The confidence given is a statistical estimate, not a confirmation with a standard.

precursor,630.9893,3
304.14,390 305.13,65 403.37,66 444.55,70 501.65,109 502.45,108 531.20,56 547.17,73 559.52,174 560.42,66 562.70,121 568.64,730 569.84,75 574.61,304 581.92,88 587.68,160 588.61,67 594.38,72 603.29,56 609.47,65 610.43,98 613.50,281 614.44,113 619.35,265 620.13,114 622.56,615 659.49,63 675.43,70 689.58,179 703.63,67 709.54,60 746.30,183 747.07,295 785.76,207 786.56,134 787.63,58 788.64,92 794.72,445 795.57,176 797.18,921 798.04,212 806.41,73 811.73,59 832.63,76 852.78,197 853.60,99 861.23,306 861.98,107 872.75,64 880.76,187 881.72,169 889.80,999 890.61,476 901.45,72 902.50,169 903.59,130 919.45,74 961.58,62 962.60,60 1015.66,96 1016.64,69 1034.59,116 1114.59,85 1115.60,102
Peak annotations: 304.14 is y2, 547.17 is y4, 675.43 is y5, 501.65 is y8++, 559.52 is y9++, 689.58 is y11++, 797.18 is y13++, 861.23 is y14++, 574.61 is y14+++, 889.80 is y15++, 794.72 is b14++
ID: IGQTNLFDDVLKQDER (confidence 99%)
Modifications: none; Precursor error: -1.2 ppm; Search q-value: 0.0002

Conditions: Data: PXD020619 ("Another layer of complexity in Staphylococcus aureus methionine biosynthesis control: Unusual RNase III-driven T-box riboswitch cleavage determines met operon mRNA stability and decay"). The sample was prepared from Staphylococcus aureus subsp. aureus str. Newman. The sample: strain: Newman; material: cells; medium: chemically defined medium without methionine; treatment: methionine addition after methionine deprivation; dose: 10 mM methionine; time: 60 min after methionine addition; method: Orbitrap Elite, label-free. Cleaved with trypsin. The method of fragmentation was CID. MS2 resolution: low (0.5 m/z tolerance).